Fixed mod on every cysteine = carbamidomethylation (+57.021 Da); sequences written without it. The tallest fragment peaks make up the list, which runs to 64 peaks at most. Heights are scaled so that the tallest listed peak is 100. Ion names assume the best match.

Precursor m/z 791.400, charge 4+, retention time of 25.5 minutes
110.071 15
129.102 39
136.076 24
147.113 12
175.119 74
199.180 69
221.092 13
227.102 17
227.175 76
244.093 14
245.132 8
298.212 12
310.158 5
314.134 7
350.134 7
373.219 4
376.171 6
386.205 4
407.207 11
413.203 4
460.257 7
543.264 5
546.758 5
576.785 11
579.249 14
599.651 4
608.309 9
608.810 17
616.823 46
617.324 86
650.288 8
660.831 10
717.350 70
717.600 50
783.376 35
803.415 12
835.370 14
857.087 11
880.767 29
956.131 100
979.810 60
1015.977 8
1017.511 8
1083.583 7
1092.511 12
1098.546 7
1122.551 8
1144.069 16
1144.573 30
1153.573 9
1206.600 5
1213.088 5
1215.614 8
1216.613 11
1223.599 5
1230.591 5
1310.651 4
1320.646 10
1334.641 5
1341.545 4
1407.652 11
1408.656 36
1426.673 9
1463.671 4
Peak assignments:
  110.07 imm H
  175.12 y1
  199.18 a2
  227.18 b2
  298.21 b3
  407.21 y3
  546.76 y9++
  579.25 int PEAGSH
  650.29 y5
  835.37 y7
  1092.51 y9
  1144.07 y19++
  1144.57 y19++ isotope
  1334.64 y11
  1463.67 y12
Best hit: LLAPEAGSHPQQTQKLEEIKENAQDTMR (good, 90%)
Modified residues: none; Elemental formula: C133H220N40O47S; Calculated monoisotopic mass: 3161.5775 Da; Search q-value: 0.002; Protein match: Torsin-1A-interacting protein 2 (TOR1AIP2, Q8NFQ8); Taxon: Homo sapiens; Measured neutral mass: 3161.571 Da

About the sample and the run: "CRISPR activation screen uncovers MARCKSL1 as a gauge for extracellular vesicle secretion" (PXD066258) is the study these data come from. Organism: Homo sapiens. Proteolysis: trypsin. Peptides were fragmented with HCD.